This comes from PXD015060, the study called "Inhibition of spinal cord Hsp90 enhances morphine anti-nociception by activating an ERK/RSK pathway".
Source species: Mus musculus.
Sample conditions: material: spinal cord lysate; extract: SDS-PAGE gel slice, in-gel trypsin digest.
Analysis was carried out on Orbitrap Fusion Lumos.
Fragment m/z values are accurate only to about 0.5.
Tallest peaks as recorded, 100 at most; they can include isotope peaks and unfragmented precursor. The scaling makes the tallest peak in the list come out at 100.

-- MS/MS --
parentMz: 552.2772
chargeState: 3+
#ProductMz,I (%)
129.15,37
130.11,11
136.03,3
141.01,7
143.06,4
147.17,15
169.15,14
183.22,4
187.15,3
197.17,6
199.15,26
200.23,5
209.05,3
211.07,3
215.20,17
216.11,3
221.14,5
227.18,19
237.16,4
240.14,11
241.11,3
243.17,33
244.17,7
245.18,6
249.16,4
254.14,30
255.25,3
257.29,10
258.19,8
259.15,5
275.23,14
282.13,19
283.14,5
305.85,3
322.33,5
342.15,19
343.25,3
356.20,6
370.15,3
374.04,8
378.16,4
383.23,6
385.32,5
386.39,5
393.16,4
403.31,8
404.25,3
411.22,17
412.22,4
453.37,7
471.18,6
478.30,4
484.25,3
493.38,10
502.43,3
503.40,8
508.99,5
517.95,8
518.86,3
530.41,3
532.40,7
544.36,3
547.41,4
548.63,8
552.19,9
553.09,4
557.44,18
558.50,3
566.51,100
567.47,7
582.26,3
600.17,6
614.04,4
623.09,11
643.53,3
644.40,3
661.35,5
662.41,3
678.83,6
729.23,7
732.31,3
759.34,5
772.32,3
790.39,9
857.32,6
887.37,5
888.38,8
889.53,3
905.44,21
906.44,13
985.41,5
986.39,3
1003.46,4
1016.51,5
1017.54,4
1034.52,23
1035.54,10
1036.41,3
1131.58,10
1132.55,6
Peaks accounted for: 129.15 [y1-H2O], 147.17 [y1], 169.15 [b2], 254.14 [a3], 257.29 [y2-H2O], 275.23 [y2], 282.13 [b3], 385.32 [y3-H2O], 393.16 [b4-H2O], 403.31 [y3], 411.22 [b4], 412.22 [b4 isotope], 453.37 [y7++], 517.95 [y8++], 532.40 [y4], 557.44 [y9-H2O++], 566.51 [y9++], 623.09 [y10++], 661.35 [y5], 790.39 [y6], 905.44 [y7], 906.44 [y7 isotope], 1034.52 [y8], 1035.54 [y8 isotope], 1131.58 [y9], 1132.55 [y9 isotope]
Peptide call: [Dehydrated]-EGLELPEDEEEKKK
Certainty: high
Modifications: dehydration on the N-terminus; Chemical formula: C71H115N17O28; Monoisotopic mass: 1653.8097 Da; Mass error: +0.0 ppm; Intensity explained: 49%; Order not shown by the fragments: E1-G2